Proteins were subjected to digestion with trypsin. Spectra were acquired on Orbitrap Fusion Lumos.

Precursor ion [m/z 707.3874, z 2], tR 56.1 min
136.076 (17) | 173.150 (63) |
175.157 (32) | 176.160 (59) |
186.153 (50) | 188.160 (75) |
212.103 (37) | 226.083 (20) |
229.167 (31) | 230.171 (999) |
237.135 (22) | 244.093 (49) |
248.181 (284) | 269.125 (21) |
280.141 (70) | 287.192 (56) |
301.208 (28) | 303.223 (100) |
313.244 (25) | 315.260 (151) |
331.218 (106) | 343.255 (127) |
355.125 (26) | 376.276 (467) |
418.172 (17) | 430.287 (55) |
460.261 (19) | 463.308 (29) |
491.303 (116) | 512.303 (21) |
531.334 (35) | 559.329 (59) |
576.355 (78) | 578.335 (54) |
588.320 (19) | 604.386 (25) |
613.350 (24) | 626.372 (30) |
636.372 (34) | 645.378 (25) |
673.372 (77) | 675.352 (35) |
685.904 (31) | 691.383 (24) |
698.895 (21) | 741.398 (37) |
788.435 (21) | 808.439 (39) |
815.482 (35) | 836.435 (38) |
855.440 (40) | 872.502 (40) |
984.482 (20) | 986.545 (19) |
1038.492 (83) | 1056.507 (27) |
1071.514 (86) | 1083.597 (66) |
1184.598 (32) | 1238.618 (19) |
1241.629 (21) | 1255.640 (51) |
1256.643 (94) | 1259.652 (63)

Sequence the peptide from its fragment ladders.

Charge 2+ and m/z 707.3874 put the neutral mass of the precursor at 1412.760 Da.

Reading the y ions from the C-terminus, with water plus a proton (19.018) as the start:
y1 376.276: +357.258 = K(+229.16)
y2 491.303: +115.027 = D
y3 578.335: +87.032 = S
y4 741.398: +163.063 = Y
y5 855.440: +114.042 = N
y6 984.482: +129.042 = E
y7 1071.514: +87.032 = S
End of the y ladder to MH+: 342.25 = L/I with the terminal +229.16

b series | from N-terminus | start H+ (1.007):
b1 343.255: +342.248 = L/I with the terminal +229.16
b2 430.287: +87.032 = S
b3 559.329: +129.042 = E
b4 673.372: +114.043 = N
b5 836.435: +163.063 = Y
b7 1038.492: +202.057 = a mass that would fit D + S
Delta mass, final b ion to full peptide (MH+ minus water): 357.26 = K(+229.16)

Sequence matched: (+229.16)-ISENYSDK(+229.16) (theoretical mass 1412.755 Da). Caveat: nothing in these steps tells L from I.

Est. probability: 99%
Ions assigned: 136.08 is immonium Y, 230.17 is whole tag, 315.26 is a(1), 343.26 is b(1), 376.28 is y(1), 430.29 is b(2), 491.30 is y(2), 531.33 is a(3), 559.33 is b(3), 578.34 is y(3), 645.38 is a(4), 673.37 is b(4), 741.40 is y(4), 808.44 is a(5), 836.44 is b(5), 855.44 is y(5), 984.48 is y(6), 1038.49 is b(7), 1071.51 is y(7)